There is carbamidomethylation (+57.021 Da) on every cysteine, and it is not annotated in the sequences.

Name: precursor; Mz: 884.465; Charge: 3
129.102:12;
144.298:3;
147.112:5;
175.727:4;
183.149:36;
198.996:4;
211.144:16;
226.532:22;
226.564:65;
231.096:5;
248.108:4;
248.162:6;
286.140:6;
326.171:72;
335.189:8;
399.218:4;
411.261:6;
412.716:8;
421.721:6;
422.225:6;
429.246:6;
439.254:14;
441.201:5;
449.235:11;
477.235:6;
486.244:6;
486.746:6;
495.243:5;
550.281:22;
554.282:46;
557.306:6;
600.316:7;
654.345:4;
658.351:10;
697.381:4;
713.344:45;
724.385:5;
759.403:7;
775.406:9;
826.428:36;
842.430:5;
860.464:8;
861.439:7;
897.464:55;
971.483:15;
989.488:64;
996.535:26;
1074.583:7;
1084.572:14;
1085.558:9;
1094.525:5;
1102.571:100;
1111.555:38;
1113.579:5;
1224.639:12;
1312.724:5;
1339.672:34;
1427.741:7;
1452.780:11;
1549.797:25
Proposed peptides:
1) KASAAQTTTEIPIDIDVALYTNSTK (confidence 99%)
Modifications: none | Chemical formula: C115H191N29O42 | Monoisotopic mass: 2650.3701 Da | Intensity explained: 82% | Cleavages seen: 19 of 24 | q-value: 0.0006 | From protein: Ig-like domain (Group 3) (CBS1_04245, A0ABX5QRR5) | Observed mass: 2650.373 Da | Residues whose order the peaks leave open: K1-A5, T9-E10
Peak annotations:
129.102:12 y1-H2O;
144.298:3 unassigned;
147.112:5 y1;
175.727:4 unassigned;
183.149:36 int(IP-CO);
198.996:4 unassigned;
211.144:16 int(IP);
226.532:22 unassigned;
226.564:65 unassigned;
231.096:5 int(TE);
248.108:4 unassigned;
248.162:6 y2;
286.140:6 int(DVA);
326.171:72 int(PID);
335.189:8 y3;
399.218:4 unassigned;
411.261:6 unassigned;
412.716:8 unassigned;
421.721:6 b9-H2O(2+);
422.225:6 unassigned;
429.246:6 b5;
439.254:14 int(IPID);
441.201:5 unassigned;
449.235:11 y4;
477.235:6 unassigned;
486.244:6 b10-H2O(2+);
486.746:6 b10-H2O(2+) isotope;
495.243:5 b10(2+);
550.281:22 y5;
554.282:46 int(PIDID);
557.306:6 b6;
600.316:7 b12(2+);
654.345:4 unassigned;
658.351:10 b7;
697.381:4 unassigned;
713.344:45 y6;
724.385:5 unassigned;
759.403:7 b8;
775.406:9 y14(2+);
826.428:36 y7;
842.430:5 b9-H2O;
860.464:8 unassigned;
861.439:7 unassigned;
897.464:55 y8;
971.483:15 b10-H2O;
989.488:64 b10;
996.535:26 y9;
1074.583:7 a11;
1084.572:14 b11-H2O;
1085.558:9 b11-NH3;
1094.525:5 y10-NH3;
1102.571:100 b11;
1111.555:38 y10;
1113.579:5 unassigned;
1224.639:12 y11;
1312.724:5 b13;
1339.672:34 y12;
1427.741:7 b14;
1452.780:11 unassigned;
1549.797:25 y14

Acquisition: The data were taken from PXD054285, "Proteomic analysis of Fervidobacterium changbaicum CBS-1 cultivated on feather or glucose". The sample was prepared from Fervidobacterium changbaicum. Sample conditions: strain: CBS-1; genome: CP026721. Cleavage enzyme: trypsin. Instrument for these spectra: Orbitrap Exploris 480.